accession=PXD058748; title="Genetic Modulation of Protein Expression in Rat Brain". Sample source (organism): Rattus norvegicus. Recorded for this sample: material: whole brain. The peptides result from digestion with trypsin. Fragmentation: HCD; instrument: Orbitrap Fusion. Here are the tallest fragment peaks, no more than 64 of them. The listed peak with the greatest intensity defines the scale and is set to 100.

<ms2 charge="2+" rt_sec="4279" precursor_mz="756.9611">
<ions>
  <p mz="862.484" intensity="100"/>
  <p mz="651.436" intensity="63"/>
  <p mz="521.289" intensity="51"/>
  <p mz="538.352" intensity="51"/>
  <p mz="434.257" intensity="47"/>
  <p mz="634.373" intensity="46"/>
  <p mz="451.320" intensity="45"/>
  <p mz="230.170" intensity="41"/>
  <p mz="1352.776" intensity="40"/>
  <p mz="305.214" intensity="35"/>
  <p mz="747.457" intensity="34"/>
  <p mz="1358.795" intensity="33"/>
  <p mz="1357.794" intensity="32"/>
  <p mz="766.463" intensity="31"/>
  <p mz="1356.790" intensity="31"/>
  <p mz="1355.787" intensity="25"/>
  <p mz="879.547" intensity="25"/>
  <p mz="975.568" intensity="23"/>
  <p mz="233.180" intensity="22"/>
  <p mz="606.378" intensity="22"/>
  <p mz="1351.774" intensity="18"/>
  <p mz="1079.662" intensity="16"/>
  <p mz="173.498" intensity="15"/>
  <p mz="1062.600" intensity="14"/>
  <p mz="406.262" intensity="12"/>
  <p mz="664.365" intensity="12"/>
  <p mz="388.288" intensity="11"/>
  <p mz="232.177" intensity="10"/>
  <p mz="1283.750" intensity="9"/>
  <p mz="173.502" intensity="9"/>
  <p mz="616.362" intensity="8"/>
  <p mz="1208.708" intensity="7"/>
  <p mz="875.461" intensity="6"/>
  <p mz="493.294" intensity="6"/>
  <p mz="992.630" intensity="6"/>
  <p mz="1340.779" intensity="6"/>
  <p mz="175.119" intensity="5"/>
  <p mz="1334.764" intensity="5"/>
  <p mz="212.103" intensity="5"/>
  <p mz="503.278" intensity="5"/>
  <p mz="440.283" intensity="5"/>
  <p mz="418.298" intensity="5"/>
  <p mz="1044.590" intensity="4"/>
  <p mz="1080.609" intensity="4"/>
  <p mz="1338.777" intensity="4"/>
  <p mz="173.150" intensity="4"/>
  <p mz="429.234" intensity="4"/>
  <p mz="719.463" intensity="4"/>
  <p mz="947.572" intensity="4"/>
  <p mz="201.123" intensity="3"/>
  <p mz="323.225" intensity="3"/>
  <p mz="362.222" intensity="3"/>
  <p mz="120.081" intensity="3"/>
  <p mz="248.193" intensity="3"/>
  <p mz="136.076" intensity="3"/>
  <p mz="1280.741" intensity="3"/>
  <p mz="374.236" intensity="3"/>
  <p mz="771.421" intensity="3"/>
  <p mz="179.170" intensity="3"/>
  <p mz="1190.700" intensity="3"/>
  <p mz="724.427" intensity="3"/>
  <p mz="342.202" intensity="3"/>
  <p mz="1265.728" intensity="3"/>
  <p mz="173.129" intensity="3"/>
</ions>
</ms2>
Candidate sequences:
- [TMTpro]-ESILDLSK[TMTpro], 99%
Modifications: a TMTpro tag on the N-terminus and a TMTpro tag on K8
Calculated mass: 1511.9056 Da
Precursor mass error: +1.3 ppm
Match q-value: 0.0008
Precursor neutral mass: 1511.908 Da
Matched peaks:
  173.129 internal SI-CO
  201.123 internal SI
  305.214 intact tag
  342.202 internal ILD
  406.262 a1+
  429.234 internal SILD
  434.257 b1+
  451.320 y1+
  493.294 a2+
  503.278 b2-H2O+
  521.289 b2+
  538.352 y2+
  606.378 a3+
  616.362 b3-H2O+
  634.373 b3+
  651.436 y3+
  719.463 a4+
  747.457 b4+
  766.463 y4+
  862.484 b5+
  879.547 y5+
  947.572 a6+
  975.568 b6+
  992.630 y6+
  1044.590 b7-H2O+
  1062.600 b7+
  1079.662 y7+